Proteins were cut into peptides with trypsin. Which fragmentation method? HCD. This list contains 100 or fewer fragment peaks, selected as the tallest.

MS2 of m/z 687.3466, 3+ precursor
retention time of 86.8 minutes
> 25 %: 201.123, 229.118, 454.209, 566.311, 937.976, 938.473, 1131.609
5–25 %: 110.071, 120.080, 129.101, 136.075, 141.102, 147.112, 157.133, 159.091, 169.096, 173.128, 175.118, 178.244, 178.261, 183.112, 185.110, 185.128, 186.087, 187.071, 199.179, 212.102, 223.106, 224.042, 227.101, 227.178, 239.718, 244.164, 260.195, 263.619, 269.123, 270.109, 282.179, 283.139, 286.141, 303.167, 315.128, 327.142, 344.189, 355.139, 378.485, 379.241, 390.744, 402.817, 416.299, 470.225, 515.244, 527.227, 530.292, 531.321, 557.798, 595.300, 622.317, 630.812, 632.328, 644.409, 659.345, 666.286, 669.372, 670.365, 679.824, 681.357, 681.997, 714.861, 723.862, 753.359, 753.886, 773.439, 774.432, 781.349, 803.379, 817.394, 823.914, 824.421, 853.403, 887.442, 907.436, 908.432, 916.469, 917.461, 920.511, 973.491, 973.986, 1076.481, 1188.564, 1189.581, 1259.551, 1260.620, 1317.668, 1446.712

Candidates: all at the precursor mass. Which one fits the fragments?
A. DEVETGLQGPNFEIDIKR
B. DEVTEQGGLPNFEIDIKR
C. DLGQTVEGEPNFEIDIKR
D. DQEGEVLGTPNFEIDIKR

C
The b and y ion matches total 8 for A, 8 for B, 17 for C and 8 for D.

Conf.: confident
Marked peaks:
imm(F) 120.080
y1 175.118
a2 201.123
b2 229.118
b3 286.141
y3 416.299
b5 515.244
y4 531.321
y9-NH3^2 557.798
y9^2 566.311
y10-NH3^2 622.317
y5 644.409
y11^2 659.345
precursor-H2O^3 681.357
y12-H2O^2 714.861
y12^2 723.862
y6 773.439
y14^2 823.914
y14^2 iso1 824.421
y16^2 916.469
y7 920.511
y9 1131.609
y11 1317.668
y12 1446.712